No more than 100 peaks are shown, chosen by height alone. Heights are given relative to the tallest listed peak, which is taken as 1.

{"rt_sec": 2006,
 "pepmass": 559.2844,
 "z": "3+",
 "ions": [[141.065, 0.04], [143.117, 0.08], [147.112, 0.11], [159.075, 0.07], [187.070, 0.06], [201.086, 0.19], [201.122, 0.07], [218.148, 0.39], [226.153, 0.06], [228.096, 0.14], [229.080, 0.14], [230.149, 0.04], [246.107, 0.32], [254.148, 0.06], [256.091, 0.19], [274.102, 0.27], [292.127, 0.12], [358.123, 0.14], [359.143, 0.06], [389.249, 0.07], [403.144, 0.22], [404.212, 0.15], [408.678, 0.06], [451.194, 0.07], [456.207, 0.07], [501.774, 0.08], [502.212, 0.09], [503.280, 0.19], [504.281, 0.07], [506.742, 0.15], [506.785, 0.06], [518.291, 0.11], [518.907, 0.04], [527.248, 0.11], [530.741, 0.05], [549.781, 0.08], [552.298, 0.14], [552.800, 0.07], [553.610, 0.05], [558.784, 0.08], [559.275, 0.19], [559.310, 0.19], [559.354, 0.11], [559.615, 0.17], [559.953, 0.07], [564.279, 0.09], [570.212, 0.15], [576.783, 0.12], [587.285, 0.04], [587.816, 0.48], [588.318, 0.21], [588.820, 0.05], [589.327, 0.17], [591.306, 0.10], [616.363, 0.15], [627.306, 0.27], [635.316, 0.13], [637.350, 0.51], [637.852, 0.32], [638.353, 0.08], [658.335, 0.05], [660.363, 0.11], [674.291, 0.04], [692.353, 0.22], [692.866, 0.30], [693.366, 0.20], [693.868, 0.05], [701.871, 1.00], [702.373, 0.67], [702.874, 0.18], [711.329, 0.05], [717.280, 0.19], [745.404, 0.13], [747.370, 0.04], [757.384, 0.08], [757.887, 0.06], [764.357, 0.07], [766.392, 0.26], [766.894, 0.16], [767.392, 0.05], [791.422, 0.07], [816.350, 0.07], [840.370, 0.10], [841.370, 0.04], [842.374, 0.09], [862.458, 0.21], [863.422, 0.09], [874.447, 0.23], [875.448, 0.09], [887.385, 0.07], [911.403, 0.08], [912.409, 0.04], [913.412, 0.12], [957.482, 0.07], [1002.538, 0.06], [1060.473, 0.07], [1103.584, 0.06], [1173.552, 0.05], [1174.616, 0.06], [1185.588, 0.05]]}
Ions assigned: 147.112 y1, 159.075 internal AD-CO, 187.070 internal AD, 201.122 y2-NH3, 218.148 y2, 230.149 internal TK, 246.107 a2, 256.091 b2-H2O, 274.102 b2, 403.144 b3, 404.212 y4, 501.774 y9(2+), 502.212 b4, 503.280 y5, 504.281 y5 13C, 530.741 b9(2+), 552.298 y10(2+), 552.800 y10(2+) 13C, 553.610 precursor-NH3(3+), 587.285 b10(2+), 587.816 y11(2+), 588.318 y11(2+) 13C, 588.820 y11(2+) 13C2, 616.363 y6, 637.350 y12(2+), 637.852 y12(2+) 13C, 638.353 y12(2+) 13C2, 674.291 b6, 692.866 y13-H2O(2+), 693.366 y13-H2O(2+) 13C, 693.868 y13-H2O(2+) 13C2, 701.871 y13(2+), 702.373 y13(2+) 13C, 702.874 y13(2+) 13C2, 745.404 y7, 757.384 y14-H2O(2+), 757.887 y14-H2O(2+) 13C, 766.392 y14(2+), 766.894 y14(2+) 13C, 767.392 y14(2+) 13C2, 874.447 y8, 875.448 y8 13C, 1002.538 y9, 1060.473 b9, 1103.584 y10, 1173.552 b10, 1174.616 y11
Leading candidate: (cam)-SEEVATKEELVADAK (moderate, 80%)
Observed mass: 1674.831 Da

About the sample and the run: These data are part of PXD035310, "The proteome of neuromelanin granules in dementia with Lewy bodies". This one is from Homo sapiens. Proteins were proteolysed with trypsin. Tandem mass spectra were obtained on Orbitrap Fusion Lumos by means of HCD fragmentation.